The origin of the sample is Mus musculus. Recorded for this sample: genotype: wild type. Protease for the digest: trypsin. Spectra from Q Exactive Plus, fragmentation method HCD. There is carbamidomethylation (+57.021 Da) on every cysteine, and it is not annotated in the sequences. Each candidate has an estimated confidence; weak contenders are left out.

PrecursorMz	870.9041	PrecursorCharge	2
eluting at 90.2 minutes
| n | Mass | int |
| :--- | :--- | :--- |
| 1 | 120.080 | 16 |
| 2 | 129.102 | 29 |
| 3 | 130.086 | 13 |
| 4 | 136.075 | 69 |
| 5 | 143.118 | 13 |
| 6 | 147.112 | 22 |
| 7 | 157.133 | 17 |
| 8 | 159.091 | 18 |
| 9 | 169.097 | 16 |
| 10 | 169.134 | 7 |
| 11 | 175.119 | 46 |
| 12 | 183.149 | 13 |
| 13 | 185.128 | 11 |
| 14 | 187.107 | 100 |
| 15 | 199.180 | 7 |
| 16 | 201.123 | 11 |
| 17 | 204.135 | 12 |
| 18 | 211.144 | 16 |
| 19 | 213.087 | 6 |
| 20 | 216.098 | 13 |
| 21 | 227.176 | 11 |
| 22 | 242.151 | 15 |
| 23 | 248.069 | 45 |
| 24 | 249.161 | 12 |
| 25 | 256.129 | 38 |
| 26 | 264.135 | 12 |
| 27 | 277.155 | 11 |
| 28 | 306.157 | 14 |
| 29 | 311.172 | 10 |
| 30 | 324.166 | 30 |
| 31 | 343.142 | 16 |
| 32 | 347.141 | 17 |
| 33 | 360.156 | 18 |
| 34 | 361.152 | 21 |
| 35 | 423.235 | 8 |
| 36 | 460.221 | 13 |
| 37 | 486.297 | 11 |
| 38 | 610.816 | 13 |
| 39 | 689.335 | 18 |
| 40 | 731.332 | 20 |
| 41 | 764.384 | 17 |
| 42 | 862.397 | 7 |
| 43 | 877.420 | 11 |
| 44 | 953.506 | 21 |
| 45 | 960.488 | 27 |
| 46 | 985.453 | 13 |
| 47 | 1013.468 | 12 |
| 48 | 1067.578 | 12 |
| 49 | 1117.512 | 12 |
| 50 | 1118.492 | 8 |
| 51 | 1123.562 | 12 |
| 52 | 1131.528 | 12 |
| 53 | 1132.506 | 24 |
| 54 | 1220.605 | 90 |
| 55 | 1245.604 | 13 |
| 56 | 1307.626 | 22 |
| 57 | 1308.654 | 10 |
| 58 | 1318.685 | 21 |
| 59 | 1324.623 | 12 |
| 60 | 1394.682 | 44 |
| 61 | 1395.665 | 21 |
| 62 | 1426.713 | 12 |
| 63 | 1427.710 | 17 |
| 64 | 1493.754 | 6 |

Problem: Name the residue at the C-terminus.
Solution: Arginine, symbol R.

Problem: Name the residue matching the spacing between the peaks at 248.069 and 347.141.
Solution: For a gap of 99.072, the match is valine (V), with residue mass 99.068.

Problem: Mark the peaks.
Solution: y11 (1220.61) | immonium Y (136.08) | y1 (175.12) | b2 (248.07) | y13 (1394.68) | y9 (960.49) | y12 (1307.63) | internal-LCS (361.15) | y6 (689.34) | b3 (347.14) | internal-LCS-H2O (343.14) | y11^2+ (610.82) | y10 (1123.56) | prec-NH3^2+ (862.40) | y14 (1493.75)

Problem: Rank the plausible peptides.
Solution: SCVSSPYGTLCSGPLR
Conf.: secure
Other contenders: none